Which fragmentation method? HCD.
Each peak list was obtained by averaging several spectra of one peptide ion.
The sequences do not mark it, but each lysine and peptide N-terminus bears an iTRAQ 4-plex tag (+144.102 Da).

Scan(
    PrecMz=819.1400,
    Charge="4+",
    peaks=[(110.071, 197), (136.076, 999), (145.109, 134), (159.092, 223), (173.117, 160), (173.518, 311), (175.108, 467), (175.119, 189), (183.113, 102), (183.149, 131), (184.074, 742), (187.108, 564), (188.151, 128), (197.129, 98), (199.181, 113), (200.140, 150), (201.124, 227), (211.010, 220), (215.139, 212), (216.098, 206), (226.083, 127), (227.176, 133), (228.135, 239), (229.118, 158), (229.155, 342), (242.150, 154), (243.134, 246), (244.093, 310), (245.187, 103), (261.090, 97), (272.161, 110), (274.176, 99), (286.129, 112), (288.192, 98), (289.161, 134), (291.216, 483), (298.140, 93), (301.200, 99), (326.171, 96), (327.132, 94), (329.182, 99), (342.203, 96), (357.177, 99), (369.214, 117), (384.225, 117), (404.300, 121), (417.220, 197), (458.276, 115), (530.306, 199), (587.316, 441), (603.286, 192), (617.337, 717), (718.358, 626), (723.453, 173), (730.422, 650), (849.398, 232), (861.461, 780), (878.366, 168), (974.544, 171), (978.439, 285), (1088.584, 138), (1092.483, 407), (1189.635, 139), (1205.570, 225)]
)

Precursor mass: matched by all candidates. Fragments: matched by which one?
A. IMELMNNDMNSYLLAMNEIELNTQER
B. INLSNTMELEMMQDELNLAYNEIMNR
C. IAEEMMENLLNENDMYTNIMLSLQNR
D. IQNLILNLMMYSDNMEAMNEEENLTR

C, which is IAEEMMENLLNENDMYTNIMLSLQNR. b and y ions matched to peaks: 1 for A, 2 for B, 17 for C and 1 for D.

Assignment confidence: 99%
What each peak is: 136.076 Y immonium; 145.109 whole tag; 175.119 y1; 183.113 LS-H2O internal; 199.181 LL-CO internal; 200.140 NL-CO internal; 201.124 LS internal; 216.098 TN internal; 226.083 EN-H2O internal; 227.176 LL internal; 228.135 NL internal; 242.150 LQ internal; 244.093 EN internal; 261.090 EM internal; 289.161 y2; 329.182 TNI internal; 357.177 ENL internal; 417.220 y3; 458.276 b3; 530.306 y4; 587.316 b4; 617.337 y5; 718.358 b5; 730.422 y6; 849.398 b6; 861.461 y7; 974.544 y8; 978.439 b7; 1088.584 y9; 1092.483 b8; 1189.635 y10; 1205.570 b9